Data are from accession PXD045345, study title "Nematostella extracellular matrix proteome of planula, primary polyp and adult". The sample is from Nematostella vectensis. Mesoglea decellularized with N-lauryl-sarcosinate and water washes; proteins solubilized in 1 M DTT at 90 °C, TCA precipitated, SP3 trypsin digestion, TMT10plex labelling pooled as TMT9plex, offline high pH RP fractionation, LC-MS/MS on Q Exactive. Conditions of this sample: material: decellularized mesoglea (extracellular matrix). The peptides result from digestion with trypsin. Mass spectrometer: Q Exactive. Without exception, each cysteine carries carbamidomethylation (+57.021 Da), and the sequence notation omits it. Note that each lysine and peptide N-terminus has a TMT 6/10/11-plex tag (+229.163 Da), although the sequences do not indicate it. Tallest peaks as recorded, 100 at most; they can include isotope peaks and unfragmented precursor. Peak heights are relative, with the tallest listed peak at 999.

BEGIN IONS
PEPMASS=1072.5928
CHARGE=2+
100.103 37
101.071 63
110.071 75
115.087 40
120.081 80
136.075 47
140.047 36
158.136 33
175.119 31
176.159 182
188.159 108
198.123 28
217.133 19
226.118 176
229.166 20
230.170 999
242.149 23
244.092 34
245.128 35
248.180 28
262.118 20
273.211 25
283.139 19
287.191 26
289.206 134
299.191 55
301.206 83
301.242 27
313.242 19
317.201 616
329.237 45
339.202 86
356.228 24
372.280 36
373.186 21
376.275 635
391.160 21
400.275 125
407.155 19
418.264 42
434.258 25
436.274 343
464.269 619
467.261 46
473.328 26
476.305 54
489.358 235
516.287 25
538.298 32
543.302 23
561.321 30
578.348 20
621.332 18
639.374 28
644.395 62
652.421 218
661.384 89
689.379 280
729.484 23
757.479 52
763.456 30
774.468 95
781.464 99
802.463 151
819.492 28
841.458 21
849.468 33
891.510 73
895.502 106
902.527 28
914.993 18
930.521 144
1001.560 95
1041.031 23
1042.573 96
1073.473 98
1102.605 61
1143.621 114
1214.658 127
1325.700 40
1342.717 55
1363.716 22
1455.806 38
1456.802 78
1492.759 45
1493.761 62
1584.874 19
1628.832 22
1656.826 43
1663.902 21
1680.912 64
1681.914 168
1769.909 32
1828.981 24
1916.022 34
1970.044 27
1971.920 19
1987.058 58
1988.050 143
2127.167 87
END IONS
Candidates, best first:
* SFPQLQATFNEYIK (confident)
PTMs: only the fixed ones
Elemental formula: C95[13C]8H156N20[15N]2O27
Theoretical neutral mass: 2143.1719 Da
Precursor error: -0.4 ppm
Share of listed intensity explained: 72%
Cleavages seen: 13 of 13
Protein match: Annexin (NEMVEDRAFT_v1g195888, A7T6G0)
Residues: 175-188
Marked peaks: 230.170 intact tag, 376.275 y1, 464.269 b2, 317.201 b1, 436.274 a2, 689.379 b4, 489.358 y2, 652.421 y3, 226.118 internal PQ, 802.463 b5, 930.521 b6, 289.206 a1, 1214.658 y8, 1143.621 y7, 895.502 y5, 781.464 y4, 1042.573 y6, 1001.560 b7, 774.468 a5, 661.384 a4, 339.202 internal PQL, 120.081 F immonium, 1680.912 y12, 101.071 Q immonium, 1493.761 b11 13C, 1102.605 b8, 1342.717 y9, 136.075 Y immonium, 467.261 internal PQLQ, 1492.759 b11, 1325.700 y9-NH3, 1455.806 y10, 245.128 internal FP, 244.092 internal NE, 538.298 internal PQLQA, 561.321 b3, 763.456 y4-H2O, 198.123 internal PQ-CO, 902.527 a6, 242.149 internal QL, 1363.716 b10, 373.186 internal FPQ, 391.160 internal FNE, 262.118 internal FN, 407.155 internal NEY, 217.133 internal FP-CO